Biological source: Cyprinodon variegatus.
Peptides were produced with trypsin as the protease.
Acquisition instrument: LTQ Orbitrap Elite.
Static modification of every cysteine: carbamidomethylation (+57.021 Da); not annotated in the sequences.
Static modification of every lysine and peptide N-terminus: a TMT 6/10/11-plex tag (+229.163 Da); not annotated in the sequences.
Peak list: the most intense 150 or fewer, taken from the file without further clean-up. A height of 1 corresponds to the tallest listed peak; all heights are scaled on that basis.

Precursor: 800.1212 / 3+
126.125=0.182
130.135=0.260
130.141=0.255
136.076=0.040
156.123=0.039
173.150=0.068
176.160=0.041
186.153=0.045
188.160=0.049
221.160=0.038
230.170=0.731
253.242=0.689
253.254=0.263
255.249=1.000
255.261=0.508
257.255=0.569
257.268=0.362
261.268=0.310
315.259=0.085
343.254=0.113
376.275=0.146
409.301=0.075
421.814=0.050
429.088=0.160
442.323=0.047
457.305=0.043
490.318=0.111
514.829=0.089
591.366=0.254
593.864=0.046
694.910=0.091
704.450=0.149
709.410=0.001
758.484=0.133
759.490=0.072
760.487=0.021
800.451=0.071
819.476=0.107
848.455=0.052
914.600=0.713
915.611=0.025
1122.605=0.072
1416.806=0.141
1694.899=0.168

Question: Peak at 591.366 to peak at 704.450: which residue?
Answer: Gap of 113.084 observed, consistent with residue mass 113.084 for leucine or isoleucine (L/I).

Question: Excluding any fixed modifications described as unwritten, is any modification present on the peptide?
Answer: Yes, as follows: deamidation on N4.

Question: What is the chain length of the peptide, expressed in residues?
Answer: Length: 15 residues.

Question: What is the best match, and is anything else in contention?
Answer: LVKN(+0.98)NASTEYDLTNK
Probability: 85%
Other contenders: LVKNN(+0.98)ASTEYDLTNK, probability 15%

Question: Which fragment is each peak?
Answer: [(230.170, "intact tag"), (914.600, "b4"), (130.135, "tag reporter"), (130.141, "tag reporter"), (591.366, "y3"), (126.125, "tag reporter"), (1694.899, "b11"), (704.450, "y4"), (376.275, "y1"), (1416.806, "b9"), (343.254, "b1"), (490.318, "y2"), (819.476, "y5"), (514.829, "b5++"), (315.259, "a1"), (442.323, "b2"), (593.864, "b7++"), (136.076, "imm. Y"), (915.611, "b4 iso1")]

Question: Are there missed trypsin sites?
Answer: Yes, 1; the enzyme did not cut after K3.

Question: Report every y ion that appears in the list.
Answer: y1, y2, y3, y4 and y5.

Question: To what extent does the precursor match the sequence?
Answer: Compared with the calculated m/z (800.1193), the error amounts to +2.4 ppm.

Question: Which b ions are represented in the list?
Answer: b1, b2, b4, b5, b7, b9 and b11.